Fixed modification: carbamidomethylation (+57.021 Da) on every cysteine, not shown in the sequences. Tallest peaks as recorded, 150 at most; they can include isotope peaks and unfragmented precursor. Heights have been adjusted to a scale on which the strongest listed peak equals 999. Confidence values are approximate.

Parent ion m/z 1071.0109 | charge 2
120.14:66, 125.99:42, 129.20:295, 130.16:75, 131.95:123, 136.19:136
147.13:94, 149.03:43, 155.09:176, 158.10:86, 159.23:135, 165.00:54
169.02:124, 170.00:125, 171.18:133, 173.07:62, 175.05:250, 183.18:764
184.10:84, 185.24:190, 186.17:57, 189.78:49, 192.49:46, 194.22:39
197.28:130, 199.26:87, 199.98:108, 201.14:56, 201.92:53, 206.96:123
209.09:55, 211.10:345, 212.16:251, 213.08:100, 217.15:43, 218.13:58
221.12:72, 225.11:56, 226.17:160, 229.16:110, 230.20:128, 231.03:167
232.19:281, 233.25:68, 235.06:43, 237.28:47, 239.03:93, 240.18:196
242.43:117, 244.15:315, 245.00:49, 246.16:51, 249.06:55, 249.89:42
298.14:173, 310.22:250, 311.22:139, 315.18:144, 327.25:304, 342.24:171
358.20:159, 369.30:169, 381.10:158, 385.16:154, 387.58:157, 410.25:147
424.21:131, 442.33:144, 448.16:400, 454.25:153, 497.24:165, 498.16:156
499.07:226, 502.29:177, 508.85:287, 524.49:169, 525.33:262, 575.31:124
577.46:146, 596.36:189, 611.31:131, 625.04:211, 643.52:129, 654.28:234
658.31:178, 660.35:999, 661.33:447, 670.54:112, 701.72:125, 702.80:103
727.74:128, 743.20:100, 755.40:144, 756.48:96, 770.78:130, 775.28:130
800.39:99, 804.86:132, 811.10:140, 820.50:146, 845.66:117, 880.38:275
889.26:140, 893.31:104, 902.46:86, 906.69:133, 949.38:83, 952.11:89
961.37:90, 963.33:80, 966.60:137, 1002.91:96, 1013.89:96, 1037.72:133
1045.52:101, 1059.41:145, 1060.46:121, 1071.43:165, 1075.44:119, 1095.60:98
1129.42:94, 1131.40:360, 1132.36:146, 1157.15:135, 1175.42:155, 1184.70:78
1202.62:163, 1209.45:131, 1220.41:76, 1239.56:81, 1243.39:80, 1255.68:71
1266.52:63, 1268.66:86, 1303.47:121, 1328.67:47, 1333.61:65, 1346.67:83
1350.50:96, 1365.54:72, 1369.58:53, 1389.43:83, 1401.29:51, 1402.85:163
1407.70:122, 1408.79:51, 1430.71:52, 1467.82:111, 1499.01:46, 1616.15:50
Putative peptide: WGAPIVVDTAGALDDPDSEGR (98%)
Formula: C92H141N25O34 | Calculated monoisotopic mass: 2140.0073 Da | Precursor error: -0.0 ppm | Share of listed intensity explained: 23% | From protein: Four-carbon acid sugar kinase family protein (MSMEI_0876, I7G2P2) | Protein positions: 270-290 | Protein's organism: Mycolicibacterium smegmatis | Observed mass: 2140.007 Da | Order taken from the database: W1-G2, P4-I5, V6-D8, G11-D14, P16-D17, S18-E19
Annotation: 660.35 (y_6); 661.33 (y_6 isotope); 448.16 (y_4); 1131.40 (y_11); 244.15 (b_2); 232.19 (y_2); 525.33 (b_5); 175.05 (y_1); 596.36 (a_6); 497.24 (a_5); 1202.62 (y_12); 226.17 (b_2-H2O); 820.50 (b_8-H2O); 1132.36 (y_11 isotope); 315.18 (b_3); 775.28 (y_7); 1303.47 (y_13); 158.10 (y_1-NH3); 1184.70 (y_12-H2O)

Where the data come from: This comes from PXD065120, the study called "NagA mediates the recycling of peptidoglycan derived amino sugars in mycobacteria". Sample from Mycolicibacterium smegmatis. Experimental condition: material: whole cells; medium: Middlebrook 7H9; time: mid-exponential phase (OD600 0.8); genotype: nagA deletion mutant. Proteins were proteolysed with trypsin. Spectrometer: Orbitrap Fusion. Fragment m/z values are accurate only to about 0.5.